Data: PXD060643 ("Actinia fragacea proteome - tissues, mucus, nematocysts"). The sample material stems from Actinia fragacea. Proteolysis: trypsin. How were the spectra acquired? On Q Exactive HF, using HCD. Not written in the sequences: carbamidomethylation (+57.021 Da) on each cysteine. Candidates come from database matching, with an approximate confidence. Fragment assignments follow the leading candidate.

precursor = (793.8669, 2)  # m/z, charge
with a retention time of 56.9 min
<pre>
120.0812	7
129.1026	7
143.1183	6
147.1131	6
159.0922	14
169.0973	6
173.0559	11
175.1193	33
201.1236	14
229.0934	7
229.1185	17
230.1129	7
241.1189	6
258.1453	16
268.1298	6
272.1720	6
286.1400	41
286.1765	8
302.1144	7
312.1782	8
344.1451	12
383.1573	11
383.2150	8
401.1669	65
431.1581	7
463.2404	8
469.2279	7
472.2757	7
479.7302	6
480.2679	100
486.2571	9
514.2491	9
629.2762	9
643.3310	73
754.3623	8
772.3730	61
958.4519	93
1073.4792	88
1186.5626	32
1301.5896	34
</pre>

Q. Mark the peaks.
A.
* 175.1193 = y1+
* 312.1782 = y2+
* 383.2150 = y3+
* 480.2679 = y4+
* 643.3310 = y5+
* 772.3730 = y6+
* 958.4519 = y7+
* 479.7302 = y7++
* 1073.4792 = y8+
* 1186.5626 = y9+
* 1301.5896 = y10+
* 173.0559 = b2+
* 286.1400 = b3+
* 401.1669 = b4+
* 514.2491 = b5+
* 629.2762 = b6+
* 463.2404 = y4-NH3+
* 754.3623 = y6-H2O+
* 268.1298 = b3-H2O+
* 383.1573 = b4-H2O+
* 258.1453 = a3+
* 486.2571 = a5+
* 169.0973 = int PA
* 201.1236 = int LD-CO
* 229.1185 = int LD
* 302.1144 = int DW
* 344.1451 = int DLD
* 431.1581 = int DWE
* 159.0922 = immonium W

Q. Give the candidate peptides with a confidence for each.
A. DGLDLDWEYPAHR
Estimated confidence: confident

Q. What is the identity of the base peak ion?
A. m/z 480.2679 is identified as y4+, representing the last 4 residues (PAHR), charge 1+.